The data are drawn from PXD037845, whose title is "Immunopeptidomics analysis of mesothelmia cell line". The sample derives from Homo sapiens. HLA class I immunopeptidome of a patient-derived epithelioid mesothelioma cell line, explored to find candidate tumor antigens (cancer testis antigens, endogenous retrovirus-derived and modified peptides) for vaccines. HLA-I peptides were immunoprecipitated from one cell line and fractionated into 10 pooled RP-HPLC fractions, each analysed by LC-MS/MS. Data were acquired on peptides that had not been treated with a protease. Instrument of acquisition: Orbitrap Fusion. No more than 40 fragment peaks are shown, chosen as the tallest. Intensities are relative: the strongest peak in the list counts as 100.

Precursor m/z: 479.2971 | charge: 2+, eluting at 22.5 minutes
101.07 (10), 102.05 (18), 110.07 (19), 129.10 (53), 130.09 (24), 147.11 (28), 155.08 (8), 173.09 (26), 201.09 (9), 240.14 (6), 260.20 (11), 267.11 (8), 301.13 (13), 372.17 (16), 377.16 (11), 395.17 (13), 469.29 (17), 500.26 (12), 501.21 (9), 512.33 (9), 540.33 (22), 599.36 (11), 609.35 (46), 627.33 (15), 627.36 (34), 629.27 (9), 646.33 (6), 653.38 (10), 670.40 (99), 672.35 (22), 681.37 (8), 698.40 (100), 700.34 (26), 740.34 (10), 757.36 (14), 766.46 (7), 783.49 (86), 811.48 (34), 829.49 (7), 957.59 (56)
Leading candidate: RALQASALK (confident, 99%)
Mods: none; Calculated monoisotopic mass: 956.5767 Da; Precursor mass error: +3.1 ppm; Cleavages seen: 5 of 8; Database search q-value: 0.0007; From protein: Fructose-bisphosphate aldolase A (ALDOA, P04075); Organism: Homo sapiens
Annotation: 698.40 b7; 670.40 a7; 783.49 a8; 957.59 p; 129.10 y1-H2O; 609.35 b6-H2O; 627.36 b6; 811.48 b8; 147.11 y1; 130.09 y1-NH3; 540.33 b5; 469.29 b4; 260.20 y2; 599.36 a6; 512.33 a5; 681.37 b7-NH3